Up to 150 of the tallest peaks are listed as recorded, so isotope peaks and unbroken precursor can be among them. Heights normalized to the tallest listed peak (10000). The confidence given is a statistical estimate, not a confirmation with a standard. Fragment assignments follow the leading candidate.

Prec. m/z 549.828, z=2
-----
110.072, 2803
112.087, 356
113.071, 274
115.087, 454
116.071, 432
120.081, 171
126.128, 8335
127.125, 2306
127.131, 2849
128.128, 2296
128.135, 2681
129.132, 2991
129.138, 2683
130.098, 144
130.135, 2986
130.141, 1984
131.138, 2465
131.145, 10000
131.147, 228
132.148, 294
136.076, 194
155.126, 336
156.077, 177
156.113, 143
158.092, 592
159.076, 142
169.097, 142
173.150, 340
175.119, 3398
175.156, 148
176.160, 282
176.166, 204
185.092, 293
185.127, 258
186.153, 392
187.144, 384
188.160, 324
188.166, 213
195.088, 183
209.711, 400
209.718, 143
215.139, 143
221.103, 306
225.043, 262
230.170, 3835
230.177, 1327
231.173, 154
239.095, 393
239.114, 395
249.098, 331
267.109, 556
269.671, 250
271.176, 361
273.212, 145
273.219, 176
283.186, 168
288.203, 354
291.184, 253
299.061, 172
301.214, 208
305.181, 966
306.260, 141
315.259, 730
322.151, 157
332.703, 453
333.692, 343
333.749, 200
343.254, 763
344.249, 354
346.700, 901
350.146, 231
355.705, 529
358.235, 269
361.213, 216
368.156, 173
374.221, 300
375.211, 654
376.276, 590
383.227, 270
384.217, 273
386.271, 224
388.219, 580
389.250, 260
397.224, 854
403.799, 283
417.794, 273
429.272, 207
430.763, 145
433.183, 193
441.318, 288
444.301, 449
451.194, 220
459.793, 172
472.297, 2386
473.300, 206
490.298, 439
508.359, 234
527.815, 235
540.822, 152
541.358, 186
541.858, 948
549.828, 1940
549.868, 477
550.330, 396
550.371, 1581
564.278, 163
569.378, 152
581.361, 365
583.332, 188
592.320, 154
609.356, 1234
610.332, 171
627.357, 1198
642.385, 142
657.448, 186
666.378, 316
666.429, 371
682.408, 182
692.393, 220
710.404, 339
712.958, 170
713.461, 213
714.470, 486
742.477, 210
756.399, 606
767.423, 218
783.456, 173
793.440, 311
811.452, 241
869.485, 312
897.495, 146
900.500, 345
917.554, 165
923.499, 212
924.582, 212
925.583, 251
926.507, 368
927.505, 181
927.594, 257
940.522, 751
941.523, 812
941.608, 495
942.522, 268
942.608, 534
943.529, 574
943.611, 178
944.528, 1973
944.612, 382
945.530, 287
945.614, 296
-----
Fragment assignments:
175.119 y1
288.203 y2
389.250 y3
490.298 y4
627.357 y5
756.399 y6
343.254 b1
472.297 b2
609.356 b3
710.404 b4
355.705 b4++
811.452 b5
158.092 y1-NH3
271.176 y2-NH3
610.332 y5-NH3
692.393 b4-H2O
346.700 b4-H2O++
793.440 b5-H2O
397.224 b5-H2O++
315.259 a1
444.301 a2
581.361 a3
682.408 a4
783.456 a5
540.822 precursor-H2O++
549.828 precursor++
350.146 int. EHT-H2O
368.156 int. EHT
110.072 immonium H
112.087 immonium R-NH3
230.170 whole tag
126.128 reporter ion
127.125 reporter ion
127.131 reporter ion
128.128 reporter ion
128.135 reporter ion
129.132 reporter ion
129.138 reporter ion
130.135 reporter ion
130.141 reporter ion
131.138 reporter ion
131.145 reporter ion
131.147 reporter ion
132.148 reporter ion iso1
231.173 whole tag iso1
473.300 b2 iso1
550.330 precursor++ iso1
Match: (tmt)-LEHTTLR, probability 0.99
Calculated mass: 1097.6396 Da
Explained intensity: 67%
Bonds covered: 6 of 6
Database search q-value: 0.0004
Source protein: DNA-directed RNA polymerase II subunit RPB1 (POLR2A, P24928)
Location: 1161-1167
Taxon: Homo sapiens
Neutral mass: 1097.641 Da
Order not shown by the fragments: none

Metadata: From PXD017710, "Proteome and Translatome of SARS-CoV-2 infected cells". Taxon: Homo sapiens. Conditions of this sample: run type: fraction series; material: cells; fraction: 7. The peptides come from proteins digested with trypsin. Tandem mass spectra were obtained on Q Exactive HF by means of HCD fragmentation.